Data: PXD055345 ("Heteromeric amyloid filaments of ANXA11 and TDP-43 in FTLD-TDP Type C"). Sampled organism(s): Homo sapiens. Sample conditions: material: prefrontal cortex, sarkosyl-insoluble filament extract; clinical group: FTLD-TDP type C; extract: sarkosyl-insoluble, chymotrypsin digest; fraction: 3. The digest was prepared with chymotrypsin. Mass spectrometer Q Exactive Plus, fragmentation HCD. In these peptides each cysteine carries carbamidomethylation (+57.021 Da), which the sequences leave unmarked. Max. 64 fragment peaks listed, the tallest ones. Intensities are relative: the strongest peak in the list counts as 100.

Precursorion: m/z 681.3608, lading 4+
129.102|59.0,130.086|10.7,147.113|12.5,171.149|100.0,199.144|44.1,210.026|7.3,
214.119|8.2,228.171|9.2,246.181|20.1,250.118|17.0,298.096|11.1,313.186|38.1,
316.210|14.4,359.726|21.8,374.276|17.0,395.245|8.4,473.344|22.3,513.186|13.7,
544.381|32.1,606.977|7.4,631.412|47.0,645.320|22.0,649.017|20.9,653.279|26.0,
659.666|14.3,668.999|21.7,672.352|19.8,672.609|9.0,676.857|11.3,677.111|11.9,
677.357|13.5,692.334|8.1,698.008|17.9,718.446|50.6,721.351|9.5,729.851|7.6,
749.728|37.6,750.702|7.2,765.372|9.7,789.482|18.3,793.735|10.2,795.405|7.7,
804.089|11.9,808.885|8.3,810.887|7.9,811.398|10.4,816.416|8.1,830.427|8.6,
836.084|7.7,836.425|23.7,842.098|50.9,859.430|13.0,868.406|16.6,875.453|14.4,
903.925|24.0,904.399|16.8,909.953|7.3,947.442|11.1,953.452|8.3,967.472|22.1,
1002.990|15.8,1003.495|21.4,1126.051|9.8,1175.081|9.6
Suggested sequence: VVNYPKDNKRKMDETDASSAVKVK (99%)
Mods: none; Chemical formula: C116H196N34O39S; Calculated mass: 2721.4120 Da; Precursor mass error: +0.8 ppm; Cleavages seen: 13 of 23; Taxon: Homo sapiens; Precursor neutral mass: 2721.414 Da; Cleavage: one end was not made by the enzyme
Identified fragments: 147.113 y1 | 246.181 y2 | 374.276 y3 | 473.344 y4 | 544.381 y5 | 631.412 y6 | 316.210 y6^2+ | 718.446 y7 | 359.726 y7^2+ | 789.482 y8 | 395.245 y8^2+ | 749.728 y20^3+ | 804.089 y21^3+ | 842.098 y22^3+ | 199.144 b2 | 313.186 b3 | 859.430 b14^2+ | 909.953 b15^2+ | 606.977 b15^3+ | 967.472 b16^2+ | 645.320 b16^3+ | 1002.990 b17^2+ | 668.999 b17^3+ | 698.008 b18^3+ | 750.702 b20^3+ | 1175.081 b21^2+ | 129.102 y1-18 | 130.086 y1-17 | 228.171 y2-18 | 171.149 a2 | 676.857 p-18^4+ | 214.119 VN internal | 677.111 p-18^4+ iso1 | 677.357 p-18^4+ iso2 | 1003.495 b17^2+ iso1